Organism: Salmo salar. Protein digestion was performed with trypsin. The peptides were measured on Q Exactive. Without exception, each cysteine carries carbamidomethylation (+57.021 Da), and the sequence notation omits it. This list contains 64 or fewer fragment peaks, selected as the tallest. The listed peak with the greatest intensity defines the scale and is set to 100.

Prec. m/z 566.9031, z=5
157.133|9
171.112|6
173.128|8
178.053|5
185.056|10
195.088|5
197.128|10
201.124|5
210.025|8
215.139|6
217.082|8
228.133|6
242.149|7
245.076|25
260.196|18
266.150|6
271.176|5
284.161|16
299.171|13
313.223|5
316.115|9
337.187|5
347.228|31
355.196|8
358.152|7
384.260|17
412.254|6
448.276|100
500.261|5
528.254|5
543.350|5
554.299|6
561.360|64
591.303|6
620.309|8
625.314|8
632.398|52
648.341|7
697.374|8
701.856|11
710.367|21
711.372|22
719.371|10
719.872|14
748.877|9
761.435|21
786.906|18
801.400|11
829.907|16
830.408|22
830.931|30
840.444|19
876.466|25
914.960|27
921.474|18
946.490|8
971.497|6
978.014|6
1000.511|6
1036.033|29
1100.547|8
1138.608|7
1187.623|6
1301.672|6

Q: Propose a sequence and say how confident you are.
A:
1. AGLGLYGHYVRPHVGTYLDEAITSIK [secure]

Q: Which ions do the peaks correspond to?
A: 171.112 int(GL), 173.128 int(SI-CO), 195.088 int(GH), 197.128 int(IT-H2O), 201.124 int(SI), 215.139 int(IT), 217.082 int(DE-CO), 228.133 int(GLG), 242.149 b3, 245.076 int(DE), 260.196 y2, 271.176 a4, 299.171 b4, 316.115 int(DEA), 347.228 y3, 358.152 int(YGH), 384.260 a5, 412.254 b5, 448.276 y4, 543.350 y5-H2O, 561.360 y5, 632.398 y6, 711.372 b13 2+, 761.435 y7, 830.931 b16-H2O 2+, 876.466 y8, 921.474 b17 2+, 978.014 b18 2+, 1187.623 b11

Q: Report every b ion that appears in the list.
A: b3, b4, b5, b11, b13, b17 and b18.

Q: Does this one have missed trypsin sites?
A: No missed cleavages.

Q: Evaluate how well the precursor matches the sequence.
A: The expected m/z is 566.9035, making the error -0.8 ppm.